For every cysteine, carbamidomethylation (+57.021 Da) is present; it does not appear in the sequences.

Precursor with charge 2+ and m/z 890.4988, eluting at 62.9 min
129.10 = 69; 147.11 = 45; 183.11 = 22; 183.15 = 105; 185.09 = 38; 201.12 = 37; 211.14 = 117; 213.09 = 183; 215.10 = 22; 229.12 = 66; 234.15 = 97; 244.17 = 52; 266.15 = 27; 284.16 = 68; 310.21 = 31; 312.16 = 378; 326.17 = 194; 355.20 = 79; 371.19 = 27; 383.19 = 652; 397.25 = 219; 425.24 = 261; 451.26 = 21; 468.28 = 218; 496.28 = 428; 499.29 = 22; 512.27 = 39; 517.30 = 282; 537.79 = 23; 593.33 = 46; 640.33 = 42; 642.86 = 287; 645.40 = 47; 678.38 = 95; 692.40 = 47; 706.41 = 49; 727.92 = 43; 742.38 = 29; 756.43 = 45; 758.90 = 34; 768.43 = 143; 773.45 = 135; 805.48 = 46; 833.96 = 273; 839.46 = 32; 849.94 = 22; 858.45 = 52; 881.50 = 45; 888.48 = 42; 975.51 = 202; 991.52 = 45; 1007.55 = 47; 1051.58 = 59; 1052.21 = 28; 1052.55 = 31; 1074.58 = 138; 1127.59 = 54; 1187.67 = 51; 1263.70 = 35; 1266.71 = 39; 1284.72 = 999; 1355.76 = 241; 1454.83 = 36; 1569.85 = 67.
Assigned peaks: 129.10: y1-H2O | 147.11: y1 | 183.15: a2 | 185.09: int PS | 211.14: b2 | 213.09: int PD | 215.10: int DV | 234.15: y2 | 266.15: int PSV-H2O | 284.16: int PSV | 310.21: int PIV | 312.16: int PDV | 326.17: b3 | 371.19: int PSVS | 383.19: int PDVA | 397.25: a4 | 425.24: b4 | 468.28: a5 | 496.28: b5 | 499.29: y5-H2O | 512.27: int PIVSD | 517.30: y5 | 537.79: y10 2+ | 593.33: b6 | 640.33: int PIVSDQ | 642.86: y12 2+ | 645.40: y6 | 678.38: y13 2+ | 706.41: b7 | 727.92: y14 2+ | 756.43: y7-NH3 | 773.45: y7 | 805.48: b8 | 833.96: y16 2+ | 888.48: y8 | 975.51: y9 | 1007.55: b10 | 1074.58: y10 | 1187.67: y11 | 1263.70: b12 | 1266.71: y12-H2O | 1284.72: y12 | 1355.76: y13 | 1454.83: y14 | 1569.85: y15
Potential peptides:
1. IPDVAPIVSDQKPSVSK [confident, 99%]
PTMs: none; Precursor mass error: +2.9 ppm; Matched intensity: 88%; Precursor neutral mass: 1778.983 Da; Order not fixed by the main ion series: P13-V15

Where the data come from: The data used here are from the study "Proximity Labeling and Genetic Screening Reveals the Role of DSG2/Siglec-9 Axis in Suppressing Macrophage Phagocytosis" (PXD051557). The sample material stems from Homo sapiens. Sample details: strain: A375 melanoma cell line; material: cells; extract: streptavidin enrichment of biotinylated proteins. Digestion: trypsin. The fragmentation method was HCD, and the measurements were made on Q Exactive.